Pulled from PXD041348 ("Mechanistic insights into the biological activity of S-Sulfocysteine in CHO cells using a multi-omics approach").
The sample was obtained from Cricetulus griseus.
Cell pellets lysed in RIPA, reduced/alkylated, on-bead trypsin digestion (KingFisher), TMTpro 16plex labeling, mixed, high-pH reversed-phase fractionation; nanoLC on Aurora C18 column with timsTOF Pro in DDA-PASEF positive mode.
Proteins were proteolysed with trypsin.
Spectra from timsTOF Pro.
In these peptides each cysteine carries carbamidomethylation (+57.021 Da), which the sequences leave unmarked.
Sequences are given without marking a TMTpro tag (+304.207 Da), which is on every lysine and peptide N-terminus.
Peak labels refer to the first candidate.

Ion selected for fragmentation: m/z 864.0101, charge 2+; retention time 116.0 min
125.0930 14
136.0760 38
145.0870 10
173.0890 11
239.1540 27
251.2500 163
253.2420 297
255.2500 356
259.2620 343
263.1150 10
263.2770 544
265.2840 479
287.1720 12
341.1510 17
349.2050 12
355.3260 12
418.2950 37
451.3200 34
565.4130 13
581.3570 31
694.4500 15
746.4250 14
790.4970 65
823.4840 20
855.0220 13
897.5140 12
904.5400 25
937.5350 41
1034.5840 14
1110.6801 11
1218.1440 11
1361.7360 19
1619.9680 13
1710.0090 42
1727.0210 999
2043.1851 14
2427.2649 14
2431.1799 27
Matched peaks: 136.0760 is imm Y | 418.2950 is b1 | 451.3200 is y1 | 581.3570 is b2 | 694.4500 is b3 | 790.4970 is y4 | 823.4840 is b4 | 855.0220 is precursor-H2O^2 | 904.5400 is y5 | 937.5350 is b5 | 1034.5840 is b6 | 1727.0210 is precursor
Rank 1: LYLENPEIK
How sure: highly likely, 90%
Not ruled out: n/a
Modified residues: only the fixed ones | Matched intensity: 35% | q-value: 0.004 | Precursor neutral mass: 1726.006 Da | Termini: one end was not made by the enzyme